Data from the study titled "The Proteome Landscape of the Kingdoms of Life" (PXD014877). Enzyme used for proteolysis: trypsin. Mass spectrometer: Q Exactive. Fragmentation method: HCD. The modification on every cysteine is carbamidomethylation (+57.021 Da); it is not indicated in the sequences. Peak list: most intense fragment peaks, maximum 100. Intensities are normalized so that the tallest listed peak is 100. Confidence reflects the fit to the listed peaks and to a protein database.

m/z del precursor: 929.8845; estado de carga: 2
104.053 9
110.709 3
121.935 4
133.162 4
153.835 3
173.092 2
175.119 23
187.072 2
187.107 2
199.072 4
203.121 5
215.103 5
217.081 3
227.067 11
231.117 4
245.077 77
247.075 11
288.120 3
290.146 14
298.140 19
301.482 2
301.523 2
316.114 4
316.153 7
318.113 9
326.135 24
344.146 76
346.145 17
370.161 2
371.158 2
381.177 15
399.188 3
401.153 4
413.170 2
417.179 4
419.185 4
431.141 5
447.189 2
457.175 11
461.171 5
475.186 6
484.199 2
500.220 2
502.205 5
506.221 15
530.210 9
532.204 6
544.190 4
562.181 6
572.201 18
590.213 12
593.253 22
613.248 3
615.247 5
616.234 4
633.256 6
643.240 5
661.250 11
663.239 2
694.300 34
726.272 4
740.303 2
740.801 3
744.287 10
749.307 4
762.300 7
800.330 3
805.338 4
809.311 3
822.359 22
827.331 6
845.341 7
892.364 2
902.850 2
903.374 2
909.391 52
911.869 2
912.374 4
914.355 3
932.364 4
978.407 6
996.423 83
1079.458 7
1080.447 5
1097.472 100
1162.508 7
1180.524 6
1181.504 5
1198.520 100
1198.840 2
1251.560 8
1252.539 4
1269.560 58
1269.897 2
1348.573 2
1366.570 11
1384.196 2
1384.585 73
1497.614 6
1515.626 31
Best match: EDVMDATTSSQTSSEDR
Match probability: 0.99
Mods: none
Chemical formula: C70H115N21O36S
Theoretical neutral mass: 1857.7534 Da
Explained intensity: 85%
Precursor neutral mass: 1857.754 Da
Fragment ions: 175.119 -> y1 | 290.146 -> y2 | 419.185 -> y3 | 506.221 -> y4 | 593.253 -> y5 | 694.300 -> y6 | 822.359 -> y7 | 909.391 -> y8 | 996.423 -> y9 | 1097.472 -> y10 | 1198.520 -> y11 | 1269.560 -> y12 | 1384.585 -> y13 | 1515.626 -> y14 | 245.077 -> b2 | 344.146 -> b3 | 475.186 -> b4 | 590.213 -> b5 | 661.250 -> b6 | 762.300 -> b7 | 805.338 -> y7-17 | 892.364 -> y8-17 | 978.407 -> y9-18 | 1079.458 -> y10-18 | 1080.447 -> y10-17 | 1181.504 -> y11-17 | 1252.539 -> y12-17 | 1366.570 -> y13-18 | 1497.614 -> y14-18 | 749.307 -> y14-18^2+ | 227.067 -> b2-18 | 326.135 -> b3-18 | 457.175 -> b4-18 | 572.201 -> b5-18 | 643.240 -> b6-18 | 744.287 -> b7-18 | 845.341 -> b8-18 | 932.364 -> b9-18 | 217.081 -> a2 | 316.153 -> a3 | 447.189 -> a4 | 633.256 -> a6 | 173.092 -> internal AT | 187.072 -> internal DA | 187.107 -> internal DV-28 | 203.121 -> internal VM-28 | 215.103 -> internal DV | 231.117 -> internal VM | 247.075 -> internal MD | 288.120 -> internal DAT | 318.113 -> internal MDA | 346.145 -> internal DVM | 417.179 -> internal VMDA | 461.171 -> internal DVMD | 104.053 -> imm. M